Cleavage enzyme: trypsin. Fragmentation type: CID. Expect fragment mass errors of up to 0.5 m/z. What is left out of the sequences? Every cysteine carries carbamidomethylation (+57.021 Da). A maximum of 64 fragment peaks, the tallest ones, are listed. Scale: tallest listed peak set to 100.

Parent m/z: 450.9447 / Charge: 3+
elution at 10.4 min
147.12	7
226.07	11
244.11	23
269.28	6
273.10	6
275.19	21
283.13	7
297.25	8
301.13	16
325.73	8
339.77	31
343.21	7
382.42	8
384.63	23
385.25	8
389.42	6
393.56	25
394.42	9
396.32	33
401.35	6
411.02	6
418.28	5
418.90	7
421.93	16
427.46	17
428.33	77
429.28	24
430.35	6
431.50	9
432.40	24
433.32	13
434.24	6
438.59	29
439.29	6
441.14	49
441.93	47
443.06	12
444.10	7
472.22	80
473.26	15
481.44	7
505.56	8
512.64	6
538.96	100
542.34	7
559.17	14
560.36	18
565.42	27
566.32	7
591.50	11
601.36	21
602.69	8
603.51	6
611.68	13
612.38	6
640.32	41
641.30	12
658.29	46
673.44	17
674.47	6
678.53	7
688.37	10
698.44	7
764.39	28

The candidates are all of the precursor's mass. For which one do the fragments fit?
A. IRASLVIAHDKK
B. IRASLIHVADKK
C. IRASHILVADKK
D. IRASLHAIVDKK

IRASHILVADKK, listed as C.

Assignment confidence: confident
Labelled peaks: 147.12 y1; 275.19 y2; 283.13 b5^2; 339.77 b6^2; 396.32 b7^2; 428.33 b4; 429.28 b4 M+1; 481.44 b9^2; 538.96 b10^2; 542.34 y5-H2O; 560.36 y5; 565.42 b5; 566.32 b5 M+1; 673.44 y6; 674.47 y6 M+1; 678.53 b6